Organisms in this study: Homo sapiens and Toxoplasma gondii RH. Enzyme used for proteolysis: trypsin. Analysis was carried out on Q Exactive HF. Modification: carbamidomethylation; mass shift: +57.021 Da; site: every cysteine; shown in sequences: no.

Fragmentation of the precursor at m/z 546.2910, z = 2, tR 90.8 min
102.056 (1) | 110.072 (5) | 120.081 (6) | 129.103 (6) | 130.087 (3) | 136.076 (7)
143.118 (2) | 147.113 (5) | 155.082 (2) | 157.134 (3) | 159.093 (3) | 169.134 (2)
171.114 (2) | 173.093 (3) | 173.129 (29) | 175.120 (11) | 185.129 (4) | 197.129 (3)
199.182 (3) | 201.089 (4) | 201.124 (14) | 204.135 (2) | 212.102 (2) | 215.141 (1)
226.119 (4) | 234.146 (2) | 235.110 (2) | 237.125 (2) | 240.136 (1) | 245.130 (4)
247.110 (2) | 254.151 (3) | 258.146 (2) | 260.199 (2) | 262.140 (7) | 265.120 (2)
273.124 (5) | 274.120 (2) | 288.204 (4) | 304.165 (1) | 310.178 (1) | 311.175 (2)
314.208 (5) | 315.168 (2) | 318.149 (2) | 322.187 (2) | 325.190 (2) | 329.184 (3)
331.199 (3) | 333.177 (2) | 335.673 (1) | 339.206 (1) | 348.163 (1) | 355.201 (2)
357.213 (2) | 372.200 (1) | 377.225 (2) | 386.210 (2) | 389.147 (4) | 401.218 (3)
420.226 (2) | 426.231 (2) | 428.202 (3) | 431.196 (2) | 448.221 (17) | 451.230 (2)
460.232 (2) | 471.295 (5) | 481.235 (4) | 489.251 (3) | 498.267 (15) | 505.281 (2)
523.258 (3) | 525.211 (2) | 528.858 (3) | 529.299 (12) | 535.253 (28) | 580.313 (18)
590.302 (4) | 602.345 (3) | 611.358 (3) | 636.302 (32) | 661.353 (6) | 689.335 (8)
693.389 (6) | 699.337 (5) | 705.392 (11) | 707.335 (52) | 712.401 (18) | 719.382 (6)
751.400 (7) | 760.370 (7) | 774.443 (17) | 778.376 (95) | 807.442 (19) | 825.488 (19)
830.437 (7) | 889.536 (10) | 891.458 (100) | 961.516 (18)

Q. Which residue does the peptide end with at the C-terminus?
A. K (lysine).

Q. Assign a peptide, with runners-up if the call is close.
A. SILAATSWDK [very high, 99%]

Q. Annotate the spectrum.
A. y1 147.113 | y2 262.140 | y3 448.221 | y4 535.253 | y5 636.302 | y6 707.335 | y7 778.376 | y8 891.458 | b2 201.124 | b3 314.208 | b8 830.437 | y1-H2O 129.103 | y1-NH3 130.087 | y3-NH3 431.196 | y7-H2O 760.370 | a2 173.129 | internal AT-H2O 155.082 | internal LA-CO 157.134 | internal AT 173.093 | internal LA 185.129 | internal SW 274.120 | internal LAAT 357.213 | internal SWD 389.147 | imm. W 159.093